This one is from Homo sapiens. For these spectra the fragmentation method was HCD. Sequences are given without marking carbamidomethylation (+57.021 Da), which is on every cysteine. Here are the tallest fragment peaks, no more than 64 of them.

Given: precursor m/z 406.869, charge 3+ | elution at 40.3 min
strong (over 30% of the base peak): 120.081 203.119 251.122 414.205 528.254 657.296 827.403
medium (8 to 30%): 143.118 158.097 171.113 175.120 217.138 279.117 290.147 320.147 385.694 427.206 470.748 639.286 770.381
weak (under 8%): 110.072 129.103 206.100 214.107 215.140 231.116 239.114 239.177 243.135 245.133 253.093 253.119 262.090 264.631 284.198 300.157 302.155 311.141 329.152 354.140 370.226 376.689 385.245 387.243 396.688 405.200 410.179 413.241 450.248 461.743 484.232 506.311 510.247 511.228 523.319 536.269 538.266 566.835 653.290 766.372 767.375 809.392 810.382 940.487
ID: FMLGLETHDR, probability 99%
Modified residues: none | Molecular formula: C53H83N15O16S | Intensity explained: 80% | Cleavages seen: 9 of 9 | Protein: COP9 signalosome complex subunit 5 (COPS5, Q92905) | Protein positions: 285-294 | Protein's organism: Homo sapiens | Order taken from the database: none
Marked peaks:
imm. F: 120.081
a2: 251.122
y7: 827.403
y5: 657.296
y4: 528.254
y7 2+: 414.205
y8 2+: 470.748
internal ML-CO: 217.138
y1: 175.120
internal LG-CO: 143.118
y3: 427.206
internal LG: 171.113
y6 2+: 385.694
y6: 770.381
b2: 279.117
y5-H2O: 639.286
y2: 290.147
y5-H2O 2+: 320.147
y7-H2O 2+: 405.200
y4 2+: 264.631
internal ML: 245.133
internal MLG: 302.155
y5 2+: 329.152
internal LGL: 284.198
y8: 940.487
y8-H2O 2+: 461.743
y7-H2O: 809.392
internal LE: 243.135
y3 2+: 214.107
y7-NH3: 810.382
internal LE-CO: 215.140
y6-H2O 2+: 376.689
internal GLE: 300.157
imm. H: 110.072
y9 2+: 536.269
internal TH: 239.114
y4-NH3: 511.228
y4-H2O: 510.247
y3-NH3: 410.179
internal LGLE: 413.241
internal THD: 354.140
internal HD: 253.093